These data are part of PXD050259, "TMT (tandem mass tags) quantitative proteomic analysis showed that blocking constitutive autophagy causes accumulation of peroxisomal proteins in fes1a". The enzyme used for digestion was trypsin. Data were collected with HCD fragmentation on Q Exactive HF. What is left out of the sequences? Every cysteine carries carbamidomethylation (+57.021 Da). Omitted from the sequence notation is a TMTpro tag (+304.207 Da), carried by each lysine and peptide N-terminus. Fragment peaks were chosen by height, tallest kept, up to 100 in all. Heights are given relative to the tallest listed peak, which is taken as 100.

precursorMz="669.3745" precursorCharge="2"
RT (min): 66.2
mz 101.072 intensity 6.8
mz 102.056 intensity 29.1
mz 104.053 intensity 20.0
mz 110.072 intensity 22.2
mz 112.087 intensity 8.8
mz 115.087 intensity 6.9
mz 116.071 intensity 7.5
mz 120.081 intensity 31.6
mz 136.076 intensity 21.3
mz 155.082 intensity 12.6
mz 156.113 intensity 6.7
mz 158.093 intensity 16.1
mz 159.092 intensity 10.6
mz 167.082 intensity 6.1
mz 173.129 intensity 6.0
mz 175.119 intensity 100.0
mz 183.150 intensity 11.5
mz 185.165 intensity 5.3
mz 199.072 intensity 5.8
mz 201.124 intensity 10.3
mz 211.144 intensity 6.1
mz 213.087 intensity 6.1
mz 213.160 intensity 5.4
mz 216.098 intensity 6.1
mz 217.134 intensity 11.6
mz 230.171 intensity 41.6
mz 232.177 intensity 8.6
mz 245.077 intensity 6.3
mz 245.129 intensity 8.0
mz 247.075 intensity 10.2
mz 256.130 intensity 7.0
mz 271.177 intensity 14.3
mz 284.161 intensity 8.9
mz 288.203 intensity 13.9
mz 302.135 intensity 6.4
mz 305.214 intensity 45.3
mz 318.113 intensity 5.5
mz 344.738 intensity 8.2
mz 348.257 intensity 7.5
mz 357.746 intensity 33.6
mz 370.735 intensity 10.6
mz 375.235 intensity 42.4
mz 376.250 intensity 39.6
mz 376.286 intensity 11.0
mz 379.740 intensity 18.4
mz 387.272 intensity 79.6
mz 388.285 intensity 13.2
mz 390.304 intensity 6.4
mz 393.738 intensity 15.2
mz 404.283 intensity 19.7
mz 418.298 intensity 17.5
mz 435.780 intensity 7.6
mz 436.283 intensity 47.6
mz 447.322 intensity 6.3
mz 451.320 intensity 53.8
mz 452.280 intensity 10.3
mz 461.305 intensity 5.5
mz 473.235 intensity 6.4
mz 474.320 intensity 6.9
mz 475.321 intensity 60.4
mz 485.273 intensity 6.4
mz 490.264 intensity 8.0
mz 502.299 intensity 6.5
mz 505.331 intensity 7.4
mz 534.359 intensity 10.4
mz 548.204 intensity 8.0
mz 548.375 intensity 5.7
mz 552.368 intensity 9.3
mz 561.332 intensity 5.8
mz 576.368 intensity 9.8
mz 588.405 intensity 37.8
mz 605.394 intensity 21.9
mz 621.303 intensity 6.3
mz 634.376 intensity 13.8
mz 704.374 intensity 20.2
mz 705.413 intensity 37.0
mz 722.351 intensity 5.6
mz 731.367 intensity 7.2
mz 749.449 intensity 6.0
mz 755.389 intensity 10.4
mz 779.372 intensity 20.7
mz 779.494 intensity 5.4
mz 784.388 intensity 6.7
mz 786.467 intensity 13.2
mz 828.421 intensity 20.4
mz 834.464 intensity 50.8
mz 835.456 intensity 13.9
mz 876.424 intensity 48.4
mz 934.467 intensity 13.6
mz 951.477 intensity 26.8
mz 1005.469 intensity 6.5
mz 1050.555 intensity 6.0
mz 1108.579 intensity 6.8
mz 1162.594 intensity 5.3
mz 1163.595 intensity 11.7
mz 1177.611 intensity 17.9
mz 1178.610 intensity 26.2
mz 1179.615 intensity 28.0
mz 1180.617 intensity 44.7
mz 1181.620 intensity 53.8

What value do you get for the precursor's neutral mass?
A neutral mass of 1336.734 Da follows from (m/z − 1.00728) × 2.

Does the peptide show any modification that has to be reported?
Negative.

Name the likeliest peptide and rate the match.
1. VTEAMDVLR | 99%

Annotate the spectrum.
[(175.119, "y1"), (288.203, "y2"), (387.272, "y3"), (502.299, "y4"), (704.374, "y6"), (934.467, "y8"), (404.283, "b1"), (505.331, "b2"), (634.376, "b3"), (705.413, "b4"), (951.477, "b6"), (1050.555, "b7"), (158.093, "y1-NH3"), (271.177, "y2-NH3"), (485.273, "y4-NH3"), (376.286, "a1"), (302.135, "TEA internal"), (318.113, "AMD internal"), (102.056, "E immonium"), (104.053, "M immonium"), (112.087, "R-NH3 immonium"), (305.214, "tag ion")]

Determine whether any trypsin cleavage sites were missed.
No, none.